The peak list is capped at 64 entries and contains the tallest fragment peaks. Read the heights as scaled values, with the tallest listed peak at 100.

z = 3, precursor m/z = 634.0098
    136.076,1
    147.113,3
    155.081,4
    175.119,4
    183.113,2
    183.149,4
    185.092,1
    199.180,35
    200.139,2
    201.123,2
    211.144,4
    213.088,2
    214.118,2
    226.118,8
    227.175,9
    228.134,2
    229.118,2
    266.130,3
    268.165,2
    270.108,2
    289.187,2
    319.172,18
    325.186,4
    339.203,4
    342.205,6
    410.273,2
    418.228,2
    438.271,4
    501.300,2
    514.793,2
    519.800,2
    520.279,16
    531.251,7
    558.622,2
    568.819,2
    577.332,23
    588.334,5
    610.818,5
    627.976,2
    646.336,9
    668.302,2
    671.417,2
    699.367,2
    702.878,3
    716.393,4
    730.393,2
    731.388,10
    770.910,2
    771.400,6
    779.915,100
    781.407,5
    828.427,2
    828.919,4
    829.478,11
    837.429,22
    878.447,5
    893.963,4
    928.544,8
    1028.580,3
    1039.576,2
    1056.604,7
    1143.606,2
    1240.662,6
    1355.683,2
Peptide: LIDPGLAWRPLHPDGSR
Confidence: 99%
Mods: none
Theoretical neutral mass: 1899.0115 Da
Bond coverage: 11 of 16
Species: Paracoccus denitrificans
Neutral mass: 1899.008 Da
Residues whose order the peaks leave open: W8-R9, P10-H12, P13-D14, G15-S16
Fragment ions:
    136.076,1 (?)
    147.113,3 (?)
    155.081,4 (internal-PG)
    175.119,4 (y1)
    183.113,2 (?)
    183.149,4 (internal-PL-CO)
    185.092,1 (internal-DP-CO)
    199.180,35 (a2)
    200.139,2 (?)
    201.123,2 (internal-ID-CO)
    211.144,4 (internal-PL)
    213.088,2 (internal-DP)
    214.118,2 (?)
    226.118,8 (?)
    227.175,9 (b2)
    228.134,2 (?)
    229.118,2 (internal-ID)
    266.130,3 (y5++)
    268.165,2 (internal-PGL)
    270.108,2 (internal-DPG)
    289.187,2 (?)
    319.172,18 (y3)
    325.186,4 (?)
    339.203,4 (internal-PGLA)
    342.205,6 (b3)
    410.273,2 (?)
    418.228,2 (?)
    438.271,4 (?)
    501.300,2 (?)
    514.793,2 (?)
    519.800,2 (?)
    520.279,16 (y14+++)
    531.251,7 (y5)
    558.622,2 (y15+++)
    568.819,2 (?)
    577.332,23 (?)
    588.334,5 (?)
    610.818,5 (y10++)
    627.976,2 (?)
    646.336,9 (y11++)
    668.302,2 (?)
    671.417,2 (?)
    699.367,2 (?)
    702.878,3 (y12++)
    716.393,4 (?)
    730.393,2 (?)
    731.388,10 (y13++)
    770.910,2 (y14-H2O++)
    771.400,6 (y14-NH3++)
    779.915,100 (y14++)
    781.407,5 (?)
    828.427,2 (y15-H2O++)
    828.919,4 (y15-NH3++)
    829.478,11 (?)
    837.429,22 (y15++)
    878.447,5 (y8)
    893.963,4 (y16++)
    928.544,8 (?)
    1028.580,3 (?)
    1039.576,2 (?)
    1056.604,7 (?)
    1143.606,2 (?)
    1240.662,6 (?)
    1355.683,2 (?)

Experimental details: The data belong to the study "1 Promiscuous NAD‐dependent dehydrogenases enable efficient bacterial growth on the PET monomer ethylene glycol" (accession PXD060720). The biological source of the sample is Paracoccus denitrificans SD1. Conditions of this sample: material: cells. Cleaved with trypsin. Which instrument and fragmentation? Orbitrap Exploris 480 and HCD.